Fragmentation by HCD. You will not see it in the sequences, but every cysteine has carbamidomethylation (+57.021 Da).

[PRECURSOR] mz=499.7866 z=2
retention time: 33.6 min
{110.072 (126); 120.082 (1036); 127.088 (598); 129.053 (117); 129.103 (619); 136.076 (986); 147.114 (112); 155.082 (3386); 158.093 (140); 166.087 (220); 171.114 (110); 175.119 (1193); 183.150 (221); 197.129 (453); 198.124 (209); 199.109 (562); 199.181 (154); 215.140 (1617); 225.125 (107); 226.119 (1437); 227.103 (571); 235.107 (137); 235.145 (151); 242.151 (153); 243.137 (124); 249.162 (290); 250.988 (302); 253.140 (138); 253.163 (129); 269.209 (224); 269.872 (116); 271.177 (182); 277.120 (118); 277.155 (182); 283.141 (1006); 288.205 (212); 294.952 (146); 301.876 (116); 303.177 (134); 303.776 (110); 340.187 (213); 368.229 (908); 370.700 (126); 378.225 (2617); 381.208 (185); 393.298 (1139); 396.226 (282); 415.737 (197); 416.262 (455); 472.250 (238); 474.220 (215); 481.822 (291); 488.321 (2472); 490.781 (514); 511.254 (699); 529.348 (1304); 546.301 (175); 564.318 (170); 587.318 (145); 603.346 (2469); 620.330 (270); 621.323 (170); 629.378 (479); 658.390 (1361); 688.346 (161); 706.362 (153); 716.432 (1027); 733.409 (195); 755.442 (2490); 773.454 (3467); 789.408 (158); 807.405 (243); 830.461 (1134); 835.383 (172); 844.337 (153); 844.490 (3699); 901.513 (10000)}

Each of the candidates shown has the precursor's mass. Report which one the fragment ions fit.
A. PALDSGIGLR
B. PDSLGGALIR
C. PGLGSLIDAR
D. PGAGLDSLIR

Which one? D, PGAGLDSLIR.

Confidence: secure, 99%
Peak identities:
175.119 y1
288.205 y2
488.321 y4
603.346 y5
716.432 y6
773.454 y7
844.490 y8
901.513 y9
155.082 b2
226.119 b3
283.141 b4
396.226 b5
511.254 b6
158.093 y1-17
271.177 y2-17
755.442 y7-18
378.225 y7-18^2+
127.088 a2
198.124 a3
368.229 a5
490.781 precursor-18^2+
171.114 GL internal
242.151 AGL internal